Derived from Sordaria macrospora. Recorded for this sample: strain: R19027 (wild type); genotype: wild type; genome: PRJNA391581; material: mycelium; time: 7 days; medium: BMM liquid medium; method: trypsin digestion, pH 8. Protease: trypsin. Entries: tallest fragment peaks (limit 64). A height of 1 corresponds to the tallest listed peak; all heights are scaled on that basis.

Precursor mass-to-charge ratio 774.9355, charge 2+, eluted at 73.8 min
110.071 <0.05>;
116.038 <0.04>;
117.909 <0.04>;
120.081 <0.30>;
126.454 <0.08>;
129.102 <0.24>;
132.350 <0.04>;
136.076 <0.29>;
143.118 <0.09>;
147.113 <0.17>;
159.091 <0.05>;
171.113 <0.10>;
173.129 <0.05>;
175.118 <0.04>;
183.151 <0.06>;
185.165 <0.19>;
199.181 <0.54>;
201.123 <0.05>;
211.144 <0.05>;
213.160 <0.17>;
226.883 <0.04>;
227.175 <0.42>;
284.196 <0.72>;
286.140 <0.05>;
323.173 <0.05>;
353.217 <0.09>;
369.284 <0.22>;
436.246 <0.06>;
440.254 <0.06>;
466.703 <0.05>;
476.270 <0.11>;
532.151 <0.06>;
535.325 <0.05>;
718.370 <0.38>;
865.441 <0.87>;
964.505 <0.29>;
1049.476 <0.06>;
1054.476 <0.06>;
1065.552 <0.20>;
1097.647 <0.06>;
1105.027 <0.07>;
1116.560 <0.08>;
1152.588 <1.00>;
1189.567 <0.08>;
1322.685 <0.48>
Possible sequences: {"ILGISTVFGNASLEK": "99%"}
Modifications: none; Calculated monoisotopic mass: 1547.8559 Da; Error: +0.3 ppm; Source protein: Inosine/uridine-preferring nucleoside hydrolase domain-containing protein (SMACR_04953, A0A8S9A497); Residues: 36-50; Taxon: Sordaria macrospora; Measured neutral mass: 1547.856 Da
Matched peaks: [(147.113, "y1"), (476.270, "y4"), (718.370, "y7"), (865.441, "y8"), (964.505, "y9"), (1065.552, "y10"), (1152.588, "y11"), (1322.685, "y13"), (227.175, "b2"), (284.196, "b3"), (129.102, "y1-H2O"), (199.181, "a2"), (143.118, "int LG-CO"), (171.113, "int LG"), (173.129, "int IS-CO"), (201.123, "int IS"), (120.081, "immonium F")]